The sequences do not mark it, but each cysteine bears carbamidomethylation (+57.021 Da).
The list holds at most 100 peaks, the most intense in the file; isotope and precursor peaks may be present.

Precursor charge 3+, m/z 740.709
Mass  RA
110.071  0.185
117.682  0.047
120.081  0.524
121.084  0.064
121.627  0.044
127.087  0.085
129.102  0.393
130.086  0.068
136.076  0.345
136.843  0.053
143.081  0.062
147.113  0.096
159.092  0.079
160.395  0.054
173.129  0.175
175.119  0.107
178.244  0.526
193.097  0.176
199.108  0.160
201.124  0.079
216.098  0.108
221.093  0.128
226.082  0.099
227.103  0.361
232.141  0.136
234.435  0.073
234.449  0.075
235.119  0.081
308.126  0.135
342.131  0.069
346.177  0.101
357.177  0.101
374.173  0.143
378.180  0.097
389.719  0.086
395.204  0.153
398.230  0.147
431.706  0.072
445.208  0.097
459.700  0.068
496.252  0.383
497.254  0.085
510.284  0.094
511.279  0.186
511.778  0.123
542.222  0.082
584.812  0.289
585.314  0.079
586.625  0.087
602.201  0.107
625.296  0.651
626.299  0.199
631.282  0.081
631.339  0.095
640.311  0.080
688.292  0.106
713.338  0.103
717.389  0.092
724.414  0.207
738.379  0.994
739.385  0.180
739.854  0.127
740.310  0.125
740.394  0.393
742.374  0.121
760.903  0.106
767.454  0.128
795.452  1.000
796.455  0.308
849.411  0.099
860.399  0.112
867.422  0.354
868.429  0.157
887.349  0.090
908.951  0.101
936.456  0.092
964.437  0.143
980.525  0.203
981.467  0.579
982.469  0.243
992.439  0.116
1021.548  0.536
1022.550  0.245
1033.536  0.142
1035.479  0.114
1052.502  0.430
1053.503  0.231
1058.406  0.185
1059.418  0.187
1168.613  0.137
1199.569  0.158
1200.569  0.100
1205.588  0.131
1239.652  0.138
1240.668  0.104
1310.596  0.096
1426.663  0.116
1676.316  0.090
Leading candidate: unassigned
Observed mass: 2219.105 Da

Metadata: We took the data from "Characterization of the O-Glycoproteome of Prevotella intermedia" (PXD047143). The material is from Prevotella intermedia ATCC 25611 = DSM 20706. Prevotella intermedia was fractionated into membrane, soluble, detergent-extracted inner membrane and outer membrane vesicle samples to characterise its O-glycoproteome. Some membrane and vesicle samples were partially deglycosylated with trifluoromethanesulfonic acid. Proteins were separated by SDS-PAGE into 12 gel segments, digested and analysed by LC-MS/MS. Conditions of this sample: strain: ATCC 25611. The proteins were cleaved with trypsin. Analysis was carried out on Orbitrap Fusion Lumos.